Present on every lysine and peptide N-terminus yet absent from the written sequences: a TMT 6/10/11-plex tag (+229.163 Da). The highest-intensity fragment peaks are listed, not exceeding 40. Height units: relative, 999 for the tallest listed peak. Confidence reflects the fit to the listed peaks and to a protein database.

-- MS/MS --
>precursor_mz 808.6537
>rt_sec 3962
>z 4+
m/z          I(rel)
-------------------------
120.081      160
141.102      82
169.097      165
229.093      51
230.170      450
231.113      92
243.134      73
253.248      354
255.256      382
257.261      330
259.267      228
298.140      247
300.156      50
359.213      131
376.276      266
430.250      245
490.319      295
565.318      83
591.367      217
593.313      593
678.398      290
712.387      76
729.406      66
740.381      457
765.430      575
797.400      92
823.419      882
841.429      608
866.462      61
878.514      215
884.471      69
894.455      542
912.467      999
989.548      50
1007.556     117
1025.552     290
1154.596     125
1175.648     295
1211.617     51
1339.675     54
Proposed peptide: EAYFTAIEGAGIDNNGGM[+15.9949]PAEISSTNK
Estimated confidence: very strong, 99%
Could also be: nothing close
Modifications: oxidation on M18; Formula: C133[13C]8H221N33[15N]2O49S; Calculated mass: 3230.5807 Da; Precursor error: +1.5 ppm; Intensity explained: 85%; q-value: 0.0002; Protein: Outer envelope pore protein 16-2, chloroplastic (KIW84_040881, A0A9D5AQE3); Observed mass: 3230.586 Da
Fragment matches:
120.08: F immonium
141.10: PA-CO internal
169.10: PA internal
229.09: NN internal
230.17: cleaved tag
243.13: IE internal
298.14: PAE internal
300.16: IEG internal
359.21: b1
376.28: y1
430.25: b2
490.32: y2
565.32: a3
591.37: y3
593.31: b3
678.40: y4
712.39: a4
740.38: b4
765.43: y5
823.42: b5-H2O
841.43: b5
878.51: y6
884.47: a6
894.46: b6-H2O
912.47: b6
989.55: y7-H2O
1007.56: y7
1025.55: b7
1154.60: b8
1175.65: y9
1211.62: b9
1339.68: b11

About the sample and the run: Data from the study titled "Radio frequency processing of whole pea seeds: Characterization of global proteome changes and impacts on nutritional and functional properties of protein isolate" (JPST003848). Taxonomy: Lathyrus oleraceus subsp. oleraceus. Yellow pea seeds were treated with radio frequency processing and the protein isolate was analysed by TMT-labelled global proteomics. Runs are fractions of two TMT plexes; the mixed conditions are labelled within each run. Sample conditions: material: seed protein isolate. Enzyme: trypsin. Source instrument: Q Exactive.